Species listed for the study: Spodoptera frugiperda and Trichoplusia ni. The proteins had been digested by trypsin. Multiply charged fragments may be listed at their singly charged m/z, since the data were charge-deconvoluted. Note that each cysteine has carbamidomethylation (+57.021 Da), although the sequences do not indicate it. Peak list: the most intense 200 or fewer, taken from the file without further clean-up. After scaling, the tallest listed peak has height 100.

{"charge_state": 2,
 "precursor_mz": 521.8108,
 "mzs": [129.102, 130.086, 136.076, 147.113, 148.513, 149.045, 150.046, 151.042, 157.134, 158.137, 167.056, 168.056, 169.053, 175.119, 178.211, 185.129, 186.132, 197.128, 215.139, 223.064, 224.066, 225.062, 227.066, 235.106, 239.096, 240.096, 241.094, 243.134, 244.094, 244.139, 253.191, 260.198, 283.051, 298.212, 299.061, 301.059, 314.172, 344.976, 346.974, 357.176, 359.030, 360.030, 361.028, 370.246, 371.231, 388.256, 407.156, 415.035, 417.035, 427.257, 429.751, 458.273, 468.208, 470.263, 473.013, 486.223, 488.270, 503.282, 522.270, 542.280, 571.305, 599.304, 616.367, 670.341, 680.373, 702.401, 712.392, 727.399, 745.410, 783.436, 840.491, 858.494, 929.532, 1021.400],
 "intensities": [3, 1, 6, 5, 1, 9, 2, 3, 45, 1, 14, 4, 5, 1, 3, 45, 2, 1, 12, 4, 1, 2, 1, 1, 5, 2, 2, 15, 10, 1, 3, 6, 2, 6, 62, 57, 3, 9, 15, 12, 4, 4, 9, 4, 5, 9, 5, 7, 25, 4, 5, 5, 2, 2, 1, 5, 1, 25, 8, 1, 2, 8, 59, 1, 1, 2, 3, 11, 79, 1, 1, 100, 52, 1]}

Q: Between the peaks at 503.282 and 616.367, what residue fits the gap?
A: Subtraction gives 113.085, which matches the residue mass of leucine or isoleucine (L/I) (113.084).

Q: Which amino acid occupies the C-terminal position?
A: Lysine (K)

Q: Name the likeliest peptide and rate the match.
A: LALEIDQLK
Reliability: 99%

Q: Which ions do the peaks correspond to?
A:
858.494 → y7
745.410 → y6
616.367 → y5
929.532 → y8
157.134 → a2
185.129 → b2
503.282 → y4
243.134 → int. LE
357.176 → int. IDQ
215.139 → int. LE-CO
727.399 → y6-H2O
244.094 → int. DQ
388.256 → y3
298.212 → b3
260.198 → y2
147.113 → y1
486.223 → int. EIDQ
371.231 → y3-NH3
429.751 → y7++
370.246 → y3-H2O
427.257 → b4
314.172 → int. ALE
129.102 → y1-H2O
186.132 → b2 13C
470.263 → int. IDQL
840.491 → y7-H2O
158.137 → a2 13C
130.086 → y1-NH3
244.139 → int. LE 13C

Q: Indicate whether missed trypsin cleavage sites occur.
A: Missed cleavages: none.